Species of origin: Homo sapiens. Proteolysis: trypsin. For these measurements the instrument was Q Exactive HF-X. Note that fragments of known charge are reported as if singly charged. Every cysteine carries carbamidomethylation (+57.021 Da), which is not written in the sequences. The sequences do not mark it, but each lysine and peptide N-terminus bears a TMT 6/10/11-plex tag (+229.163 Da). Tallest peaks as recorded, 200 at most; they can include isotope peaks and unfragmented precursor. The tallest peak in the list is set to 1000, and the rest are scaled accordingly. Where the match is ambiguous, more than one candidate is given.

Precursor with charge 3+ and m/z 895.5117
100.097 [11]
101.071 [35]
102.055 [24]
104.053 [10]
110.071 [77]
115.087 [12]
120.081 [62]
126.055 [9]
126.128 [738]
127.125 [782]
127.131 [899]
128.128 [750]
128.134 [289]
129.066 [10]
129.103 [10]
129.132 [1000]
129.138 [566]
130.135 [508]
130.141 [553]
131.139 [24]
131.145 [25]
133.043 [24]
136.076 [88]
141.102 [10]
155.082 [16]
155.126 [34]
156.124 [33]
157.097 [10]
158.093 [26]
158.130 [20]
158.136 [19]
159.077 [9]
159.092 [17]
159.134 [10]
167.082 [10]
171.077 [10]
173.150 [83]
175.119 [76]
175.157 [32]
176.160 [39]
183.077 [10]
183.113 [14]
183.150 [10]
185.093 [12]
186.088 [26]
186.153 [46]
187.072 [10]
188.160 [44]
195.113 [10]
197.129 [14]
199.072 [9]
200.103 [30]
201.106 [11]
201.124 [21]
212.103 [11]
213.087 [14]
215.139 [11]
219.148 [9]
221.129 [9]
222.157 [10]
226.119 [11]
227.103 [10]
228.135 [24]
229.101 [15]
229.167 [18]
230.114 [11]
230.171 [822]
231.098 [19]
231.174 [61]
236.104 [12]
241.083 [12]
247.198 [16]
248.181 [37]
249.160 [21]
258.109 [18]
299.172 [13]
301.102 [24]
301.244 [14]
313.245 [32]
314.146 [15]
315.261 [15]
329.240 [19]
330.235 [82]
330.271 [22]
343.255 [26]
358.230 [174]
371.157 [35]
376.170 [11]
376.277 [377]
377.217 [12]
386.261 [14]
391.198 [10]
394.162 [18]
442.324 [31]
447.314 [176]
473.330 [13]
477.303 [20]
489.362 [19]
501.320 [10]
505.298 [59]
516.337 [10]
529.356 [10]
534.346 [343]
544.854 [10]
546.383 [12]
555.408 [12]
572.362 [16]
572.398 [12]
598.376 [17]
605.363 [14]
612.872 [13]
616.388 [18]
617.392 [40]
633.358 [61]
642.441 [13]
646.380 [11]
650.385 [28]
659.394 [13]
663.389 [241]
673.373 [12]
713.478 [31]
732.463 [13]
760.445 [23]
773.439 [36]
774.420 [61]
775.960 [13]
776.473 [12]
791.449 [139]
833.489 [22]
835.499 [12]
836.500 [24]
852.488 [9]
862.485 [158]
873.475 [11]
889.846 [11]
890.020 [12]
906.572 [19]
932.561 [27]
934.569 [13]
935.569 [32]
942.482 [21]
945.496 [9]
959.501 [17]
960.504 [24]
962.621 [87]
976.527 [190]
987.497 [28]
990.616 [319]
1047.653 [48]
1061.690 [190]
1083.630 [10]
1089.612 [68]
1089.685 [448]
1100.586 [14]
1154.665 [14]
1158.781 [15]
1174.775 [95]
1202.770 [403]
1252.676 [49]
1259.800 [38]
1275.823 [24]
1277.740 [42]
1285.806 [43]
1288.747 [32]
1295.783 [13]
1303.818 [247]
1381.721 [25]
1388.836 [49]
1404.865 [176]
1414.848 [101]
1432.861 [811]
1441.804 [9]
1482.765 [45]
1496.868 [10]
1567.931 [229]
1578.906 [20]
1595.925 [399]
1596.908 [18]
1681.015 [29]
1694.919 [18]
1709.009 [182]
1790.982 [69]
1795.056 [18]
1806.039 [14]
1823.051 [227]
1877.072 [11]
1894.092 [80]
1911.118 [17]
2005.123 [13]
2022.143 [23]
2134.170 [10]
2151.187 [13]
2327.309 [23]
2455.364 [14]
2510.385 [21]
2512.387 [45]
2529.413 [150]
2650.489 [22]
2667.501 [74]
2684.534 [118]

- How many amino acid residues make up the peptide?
  Number of residues: 17.

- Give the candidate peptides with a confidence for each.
  QFQKVITEYLNAQESAK [0.99]

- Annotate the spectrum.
  101.071: immonium Q
102.055: immonium E
120.081: immonium F
126.128: reporter
127.125: reporter
127.131: reporter
128.128: reporter
128.134: reporter
129.132: reporter
129.138: reporter
130.135: reporter
130.141: reporter
131.139: reporter
131.145: reporter
136.076: immonium Y
158.093: internal NA-CO
159.077: internal SA
186.088: internal NA
197.129: internal IT-H2O
200.103: internal AQ
213.087: internal TE-H2O
215.139: internal IT
228.135: internal LN
230.114: internal QE-CO
230.171: tag ion
231.098: internal TE
231.174: tag ion M+1
258.109: internal QE
299.172: internal LNA
314.146: internal NAQ
330.235: a1
358.230: b1
376.277: y1
391.198: internal YLN
394.162: internal TEY
447.314: y2
477.303: a2
505.298: b2
516.337: y3-H2O
534.346: y3
605.363: a3
633.358: b3
663.389: y4
732.463: internal FQKV
773.439: y5-H2O
774.420: y5-NH3
791.449: y5
862.485: y6
889.846: precursor-NH3+++
959.501: y7-NH3
962.621: a4
976.527: y7
990.616: b4
1061.690: a5
1089.612: y8
1089.685: b5
1174.775: a6
1202.770: b6
1252.676: y9
1275.823: a7
1285.806: b7-H2O
1303.818: b7
1381.721: y10
1404.865: a8
1414.848: b8-H2O
1432.861: b8
1482.765: y11
1567.931: a9
1578.906: b9-NH3
1595.925: b9
1681.015: a10
1694.919: y13
1709.009: b10
1795.056: a11
1806.039: b11-NH3
1823.051: b11
1877.072: b12-NH3
1894.092: b12
2005.123: b13-NH3
2022.143: b13
2134.170: b14-NH3
2151.187: b14
2327.309: y16
2684.534: precursor